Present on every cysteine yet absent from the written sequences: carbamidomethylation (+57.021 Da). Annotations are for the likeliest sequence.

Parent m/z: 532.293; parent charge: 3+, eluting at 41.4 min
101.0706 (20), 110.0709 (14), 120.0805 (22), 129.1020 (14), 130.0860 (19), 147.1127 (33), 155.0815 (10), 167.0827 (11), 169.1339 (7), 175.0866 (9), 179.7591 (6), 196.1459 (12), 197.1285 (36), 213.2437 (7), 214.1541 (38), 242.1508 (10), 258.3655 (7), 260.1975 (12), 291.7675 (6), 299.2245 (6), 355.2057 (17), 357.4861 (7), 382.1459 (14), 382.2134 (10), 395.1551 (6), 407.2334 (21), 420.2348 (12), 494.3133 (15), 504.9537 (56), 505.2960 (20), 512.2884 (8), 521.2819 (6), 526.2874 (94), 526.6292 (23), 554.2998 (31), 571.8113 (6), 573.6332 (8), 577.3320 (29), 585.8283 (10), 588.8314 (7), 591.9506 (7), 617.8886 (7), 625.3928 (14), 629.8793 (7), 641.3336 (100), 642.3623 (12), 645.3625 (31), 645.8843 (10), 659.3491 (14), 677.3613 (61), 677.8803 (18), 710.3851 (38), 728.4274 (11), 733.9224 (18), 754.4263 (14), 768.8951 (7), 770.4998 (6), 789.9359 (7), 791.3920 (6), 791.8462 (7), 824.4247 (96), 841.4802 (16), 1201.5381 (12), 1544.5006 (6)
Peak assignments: a1 = 101.0706, Imm-F = 120.0805, y1-H2O = 129.1020, y1-NH3 = 130.0860, y1 = 147.1127, a2 = 214.1541, b2 = 242.1508, y2 = 260.1975, b6-H2O++ = 355.2057, int SFM(+15.99) = 382.1459, y3 = 407.2334, b4-NH3 = 494.3133, b9-H2O++ = 512.2884, b9++ = 521.2819, precursor-H2O+++ = 526.2874, y4 = 554.2998, y5-CH4SO = 577.3320, y5 = 641.3336, y11-CH4SO++ = 645.3625, y11++ = 677.3613, b6-NH3 = 710.3851, y6 = 754.4263, b7-NH3 = 824.4247
Leading candidate: QILRTDNISFM(+15.99)LK
How sure: 0.99
Next best: none
Formula: C70H119N19O21S | Calculated monoisotopic mass: 1593.8549 Da | Precursor neutral mass: 1593.857 Da | Order not fixed by the main ion series: Q1-I2, L3-N7

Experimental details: The sample is from Homo sapiens. Proteins were digested with trypsin. Precursor fragmentation: HCD.